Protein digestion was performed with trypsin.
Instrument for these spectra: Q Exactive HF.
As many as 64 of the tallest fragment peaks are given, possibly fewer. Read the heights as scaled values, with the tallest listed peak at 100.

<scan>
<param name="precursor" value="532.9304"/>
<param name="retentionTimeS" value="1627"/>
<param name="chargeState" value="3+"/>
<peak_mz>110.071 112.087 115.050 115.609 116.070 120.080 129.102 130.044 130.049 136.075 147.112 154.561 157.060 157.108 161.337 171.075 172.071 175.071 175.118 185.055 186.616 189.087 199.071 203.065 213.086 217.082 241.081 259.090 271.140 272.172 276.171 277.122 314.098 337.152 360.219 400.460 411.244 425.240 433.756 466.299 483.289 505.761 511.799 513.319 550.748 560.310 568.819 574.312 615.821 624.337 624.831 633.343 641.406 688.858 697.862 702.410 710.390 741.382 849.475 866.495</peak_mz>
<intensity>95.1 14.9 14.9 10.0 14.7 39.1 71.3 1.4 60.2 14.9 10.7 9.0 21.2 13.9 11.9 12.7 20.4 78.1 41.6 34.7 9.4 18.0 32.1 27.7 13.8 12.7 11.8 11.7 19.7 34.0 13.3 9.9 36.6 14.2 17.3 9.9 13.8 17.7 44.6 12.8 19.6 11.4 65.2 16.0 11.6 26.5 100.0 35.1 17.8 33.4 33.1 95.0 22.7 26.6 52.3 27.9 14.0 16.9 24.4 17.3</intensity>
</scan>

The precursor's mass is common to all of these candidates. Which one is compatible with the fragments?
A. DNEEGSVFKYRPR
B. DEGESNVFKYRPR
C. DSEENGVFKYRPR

The peptide is DSEENGVFKYRPR (C). Matched b and y ions by option: 7 for A, 7 for B and 12 for C.

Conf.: firm, 99%
Annotation:
y1 175.118
y2 272.172
y5++ 360.219
y6 866.495
y6++ 433.756
y7++ 483.289
y8++ 511.799
y9++ 568.819
y10++ 633.343
y11++ 697.862
y12++ 741.382
b2 203.065
y1-H2O 157.108
y3-NH3 411.244
y4-NH3 574.312
y5-NH3 702.410
y6-NH3 849.475
y6-NH3++ 425.240
y9-NH3++ 560.310
y10-H2O++ 624.337
y10-NH3++ 624.831
y11-H2O++ 688.858
b2-H2O 185.055
b3-H2O 314.098
a2 175.071
int. NG 172.071
int. SE-CO 189.087
int. SE-H2O 199.071
int. SE 217.082
int. EE-H2O 241.081
int. EE 259.090
int. NGV 271.140
int. FK 276.171
R-NH3 immonium 112.087
F immonium 120.080
Y immonium 136.075